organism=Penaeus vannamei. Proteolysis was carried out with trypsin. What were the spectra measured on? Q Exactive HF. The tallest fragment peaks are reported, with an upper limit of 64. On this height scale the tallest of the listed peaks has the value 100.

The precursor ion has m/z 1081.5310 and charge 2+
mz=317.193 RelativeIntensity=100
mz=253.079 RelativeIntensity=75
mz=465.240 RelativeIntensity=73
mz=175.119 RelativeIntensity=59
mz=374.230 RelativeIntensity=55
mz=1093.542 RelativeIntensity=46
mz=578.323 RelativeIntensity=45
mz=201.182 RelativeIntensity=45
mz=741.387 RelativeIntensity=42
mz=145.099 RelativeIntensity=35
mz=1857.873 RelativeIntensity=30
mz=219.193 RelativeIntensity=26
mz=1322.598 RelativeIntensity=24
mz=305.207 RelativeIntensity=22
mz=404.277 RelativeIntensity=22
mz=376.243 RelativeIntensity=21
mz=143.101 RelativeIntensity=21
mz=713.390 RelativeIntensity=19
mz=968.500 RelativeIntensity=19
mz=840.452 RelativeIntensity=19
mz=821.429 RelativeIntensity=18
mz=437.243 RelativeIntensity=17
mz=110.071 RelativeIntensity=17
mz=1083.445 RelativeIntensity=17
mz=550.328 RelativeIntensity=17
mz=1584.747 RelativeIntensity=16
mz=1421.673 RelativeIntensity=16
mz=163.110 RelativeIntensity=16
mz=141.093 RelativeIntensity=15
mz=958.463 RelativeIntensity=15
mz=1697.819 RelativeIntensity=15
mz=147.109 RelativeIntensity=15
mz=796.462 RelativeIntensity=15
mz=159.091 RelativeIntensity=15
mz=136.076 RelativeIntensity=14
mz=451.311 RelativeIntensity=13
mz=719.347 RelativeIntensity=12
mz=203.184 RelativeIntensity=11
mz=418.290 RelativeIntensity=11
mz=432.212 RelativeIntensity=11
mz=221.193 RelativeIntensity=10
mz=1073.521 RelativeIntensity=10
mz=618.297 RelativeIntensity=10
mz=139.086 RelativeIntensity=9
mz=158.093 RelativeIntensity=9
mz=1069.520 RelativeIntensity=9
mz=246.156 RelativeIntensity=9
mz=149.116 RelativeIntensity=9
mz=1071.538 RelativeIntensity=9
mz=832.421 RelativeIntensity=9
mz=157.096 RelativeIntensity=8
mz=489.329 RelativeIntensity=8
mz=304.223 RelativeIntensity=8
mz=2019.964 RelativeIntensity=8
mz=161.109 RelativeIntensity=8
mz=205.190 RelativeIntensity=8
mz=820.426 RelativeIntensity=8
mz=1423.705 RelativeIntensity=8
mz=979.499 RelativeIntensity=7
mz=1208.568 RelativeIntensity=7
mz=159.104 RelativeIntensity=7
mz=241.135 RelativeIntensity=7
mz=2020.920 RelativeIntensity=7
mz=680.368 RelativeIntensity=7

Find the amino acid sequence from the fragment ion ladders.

Precursor at m/z 1081.5310 and 2+, hence neutral mass 2161.047 Da.

y ladder, starting at 19.018 for water plus a proton, read from the C-terminus:
y1 175.119: +156.101 = R
y2 246.156: +71.037 = A
y3 317.193: +71.037 = A
y4 432.212: +115.019 = D
y5 618.297: +186.085 = W
y6 719.347: +101.050 = T
y7 832.421: +113.074 = L/I
y8 979.499: +147.078 = F
y9 1093.542: +114.043 = N
y10 1208.568: +115.026 = D
y11 1322.598: +114.030 = N
y12 1421.673: +99.075 = V
y13 1584.747: +163.074 = Y
y14 1697.819: +113.072 = L/I
From the last y ion to the whole peptide (MH+): 464.24 = C(+57.02) with the terminal +304.21

b series read N-terminus first; origin at a proton (1.007):
b1 465.240: +464.233 = C(+57.02) with the terminal +304.21
b2 578.323: +113.083 = L/I
b3 741.387: +163.064 = Y
b4 840.452: +99.065 = V
b6 1069.520: +229.068 = a gap consistent with D + N

Answer: the peptide is (+304.21)-C(+57.02)LYVNDNFLTWDAAR, with calculated mass 2161.057 Da. These steps cannot tell L from I.

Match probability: 99%
Fragment matches:
mz,ion
136.076,Imm-Y
158.093,y1-NH3
159.091,Imm-W
175.119,y1
246.156,y2
317.193,y3
432.212,y4
437.243,a1
465.240,b1
550.328,a2
578.323,b2
618.297,y5
713.390,a3
719.347,y6
741.387,b3
832.421,y7
840.452,b4
979.499,y8
1069.520,b6
1093.542,y9
1208.568,y10
1322.598,y11
1421.673,y12
1584.747,y13
1697.819,y14